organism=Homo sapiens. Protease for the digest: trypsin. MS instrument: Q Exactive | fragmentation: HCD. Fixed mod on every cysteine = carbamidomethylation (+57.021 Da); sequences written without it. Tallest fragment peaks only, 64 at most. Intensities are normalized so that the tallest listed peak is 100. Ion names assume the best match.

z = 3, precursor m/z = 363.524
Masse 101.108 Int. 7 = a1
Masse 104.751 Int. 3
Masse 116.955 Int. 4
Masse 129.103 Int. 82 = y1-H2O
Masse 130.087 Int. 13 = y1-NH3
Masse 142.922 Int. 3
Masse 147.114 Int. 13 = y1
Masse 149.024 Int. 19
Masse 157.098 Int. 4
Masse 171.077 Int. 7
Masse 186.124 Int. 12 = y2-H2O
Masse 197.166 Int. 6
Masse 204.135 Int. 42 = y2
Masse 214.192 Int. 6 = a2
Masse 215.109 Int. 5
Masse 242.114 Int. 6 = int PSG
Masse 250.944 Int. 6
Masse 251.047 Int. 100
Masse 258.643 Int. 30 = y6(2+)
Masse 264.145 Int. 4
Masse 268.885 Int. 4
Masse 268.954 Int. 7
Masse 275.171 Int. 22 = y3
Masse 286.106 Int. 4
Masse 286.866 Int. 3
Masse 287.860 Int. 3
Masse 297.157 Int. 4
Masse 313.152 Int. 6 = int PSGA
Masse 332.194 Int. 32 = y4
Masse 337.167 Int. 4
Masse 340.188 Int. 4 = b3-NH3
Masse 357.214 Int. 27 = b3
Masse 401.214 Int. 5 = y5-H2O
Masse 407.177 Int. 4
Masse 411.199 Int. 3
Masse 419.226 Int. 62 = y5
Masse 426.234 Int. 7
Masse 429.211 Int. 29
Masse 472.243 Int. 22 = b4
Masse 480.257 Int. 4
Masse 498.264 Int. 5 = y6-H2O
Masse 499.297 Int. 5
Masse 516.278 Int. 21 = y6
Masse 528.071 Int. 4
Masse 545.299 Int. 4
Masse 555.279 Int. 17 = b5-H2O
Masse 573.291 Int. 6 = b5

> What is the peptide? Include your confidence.
KLDDTPSGAGK
Estimated confidence: confident, 99%